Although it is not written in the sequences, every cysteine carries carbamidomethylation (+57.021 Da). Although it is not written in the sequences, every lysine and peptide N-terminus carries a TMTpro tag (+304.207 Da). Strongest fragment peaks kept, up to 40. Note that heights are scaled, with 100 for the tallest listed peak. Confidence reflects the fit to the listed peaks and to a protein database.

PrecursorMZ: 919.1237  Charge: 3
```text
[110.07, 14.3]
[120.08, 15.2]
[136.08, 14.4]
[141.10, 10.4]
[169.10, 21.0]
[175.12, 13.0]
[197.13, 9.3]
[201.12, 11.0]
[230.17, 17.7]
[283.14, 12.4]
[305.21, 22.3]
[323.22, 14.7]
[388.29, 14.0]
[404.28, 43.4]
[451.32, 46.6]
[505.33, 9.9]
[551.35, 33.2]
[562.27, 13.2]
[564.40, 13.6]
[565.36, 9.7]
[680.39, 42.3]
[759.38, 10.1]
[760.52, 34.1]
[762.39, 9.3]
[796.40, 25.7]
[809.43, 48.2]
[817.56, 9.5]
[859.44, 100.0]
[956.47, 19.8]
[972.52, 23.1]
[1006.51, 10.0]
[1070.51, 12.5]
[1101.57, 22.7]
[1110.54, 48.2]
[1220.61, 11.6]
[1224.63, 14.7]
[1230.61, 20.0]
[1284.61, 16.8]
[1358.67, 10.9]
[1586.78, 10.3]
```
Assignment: VFEEM(ox)NVDLQEELPSLWNSR
ID confidence: near certain, 99%
Modifications: oxidation on M5; Formula: C115[13C]7H188N28[15N]2O40S; Calculated monoisotopic mass: 2754.3495 Da; Error: -0.1 ppm; Intensity explained: 59%; Cleavages seen: 16 of 19; Protein: Myc box-dependent-interacting protein 1 (Bin1, O08539); Protein positions: 215-234; Organism: Mus musculus; Order taken from the database: S15-L16, W17-S19
What each peak is:
| m/z | ion |
|---|---|
| 120.08 | immonium F |
| 175.12 | y1 |
| 201.12 | int. SL |
| 305.21 | cleaved tag |
| 404.28 | b1 |
| 551.35 | b2 |
| 562.27 | y4 |
| 680.39 | b3 |
| 762.39 | y6 |
| 809.43 | b4 |
| 859.44 | y7 |
| 956.47 | b5 |
| 972.52 | y8 |
| 1006.51 | b6-CH4SO |
| 1070.51 | b6 |
| 1101.57 | y9 |
| 1220.61 | b8-CH4SO |
| 1230.61 | y10 |
| 1284.61 | b8 |
| 1358.67 | y11 |
| 1586.78 | y13 |

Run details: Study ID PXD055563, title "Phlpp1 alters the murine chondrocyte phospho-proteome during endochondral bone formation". Sample: Mus musculus. Sample details: material: chondrocytes; extract: total protein (unenriched); fraction: 09. Peptides were produced with trypsin as the protease. Analysis was carried out on Orbitrap Fusion Lumos.